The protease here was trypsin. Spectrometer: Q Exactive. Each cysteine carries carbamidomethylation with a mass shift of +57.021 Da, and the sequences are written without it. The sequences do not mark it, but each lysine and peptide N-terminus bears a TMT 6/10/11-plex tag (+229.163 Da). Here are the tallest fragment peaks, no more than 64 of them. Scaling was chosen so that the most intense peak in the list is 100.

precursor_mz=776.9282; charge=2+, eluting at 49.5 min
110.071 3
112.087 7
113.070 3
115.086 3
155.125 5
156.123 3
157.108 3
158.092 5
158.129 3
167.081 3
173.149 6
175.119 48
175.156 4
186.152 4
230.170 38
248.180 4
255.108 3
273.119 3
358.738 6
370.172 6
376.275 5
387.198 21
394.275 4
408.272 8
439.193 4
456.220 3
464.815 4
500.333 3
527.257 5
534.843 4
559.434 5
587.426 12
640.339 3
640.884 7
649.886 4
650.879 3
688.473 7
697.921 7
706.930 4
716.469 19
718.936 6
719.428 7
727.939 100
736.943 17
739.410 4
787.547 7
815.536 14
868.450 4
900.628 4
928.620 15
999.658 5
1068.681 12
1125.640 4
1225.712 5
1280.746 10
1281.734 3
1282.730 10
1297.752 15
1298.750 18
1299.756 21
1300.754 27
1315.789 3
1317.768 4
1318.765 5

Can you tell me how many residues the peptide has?
Length: 9 residues.

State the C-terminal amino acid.
Residue: arginine (R).

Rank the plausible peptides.
KEVLAS(ph)PDR [99%]

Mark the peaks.
112.087  imm R-NH3
157.108  y1-H2O+
158.092  y1-NH3+
175.119  y1+
230.170  cleaved tag
273.119  y2-NH3+
370.172  y3-NH3+
387.198  y3+
456.220  y4-H3PO4+
464.815  b4++
500.333  b5++
527.257  y5-H3PO4+
534.843  b6-H3PO4++
559.434  a1+
587.426  b1+
640.339  y6-H3PO4+
640.884  b8-H3PO4++
688.473  a2+
716.469  b2+
727.939  parent-H3PO4++
739.410  y7-H3PO4+
787.547  a3+
815.536  b3+
868.450  y8-H3PO4+
900.628  a4+
928.620  b4+
999.658  b5+
1068.681  b6-H3PO4+

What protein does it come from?
182 kDa tankyrase-1-binding protein (TNKS1BP1, Q9C0C2), residues 173 to 181.

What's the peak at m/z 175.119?
The peak at m/z 175.119 is assigned to y1+, which represents the last residue (R), charge 1+.

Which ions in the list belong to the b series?
b1, b2, b3, b4 and b5.

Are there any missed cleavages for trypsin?
Yes, 1; the enzyme did not cut after K1.